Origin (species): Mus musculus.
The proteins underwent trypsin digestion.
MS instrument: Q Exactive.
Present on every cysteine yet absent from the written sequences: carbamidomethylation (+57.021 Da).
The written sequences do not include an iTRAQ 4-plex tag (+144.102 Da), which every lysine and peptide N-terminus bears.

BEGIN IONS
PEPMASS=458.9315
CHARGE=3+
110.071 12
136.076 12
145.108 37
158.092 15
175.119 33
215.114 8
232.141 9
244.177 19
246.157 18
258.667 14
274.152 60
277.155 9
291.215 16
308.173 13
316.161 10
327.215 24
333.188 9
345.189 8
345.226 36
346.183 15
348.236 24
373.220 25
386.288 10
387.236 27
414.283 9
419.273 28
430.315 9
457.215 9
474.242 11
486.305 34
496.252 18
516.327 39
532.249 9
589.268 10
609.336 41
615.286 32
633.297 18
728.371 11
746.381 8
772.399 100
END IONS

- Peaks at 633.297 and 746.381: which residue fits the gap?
  Here the gap is 113.084, a match for leucine or isoleucine (L/I) with its residue mass of 113.084.

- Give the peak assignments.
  [(516.327, "y4"), (145.108, "whole tag"), (615.286, "b5-18"), (419.273, "y3"), (348.236, "y2"), (633.297, "b5"), (291.215, "y1"), (258.667, "y4(2+)"), (728.371, "b6-18"), (232.141, "a1"), (457.215, "b3-18"), (532.249, "b4"), (746.381, "b6")]

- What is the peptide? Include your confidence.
  - DSQGTLIPAGK (99%)

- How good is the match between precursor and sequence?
  Calc. m/z 458.9325, error -2.3 ppm.

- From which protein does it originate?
  Zonadhesin (Zan, O88799), residues 4446 to 4456 (shared; other genes: 1).

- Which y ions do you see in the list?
  y1, y2, y3 and y4.

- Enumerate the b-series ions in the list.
  b4, b5 and b6.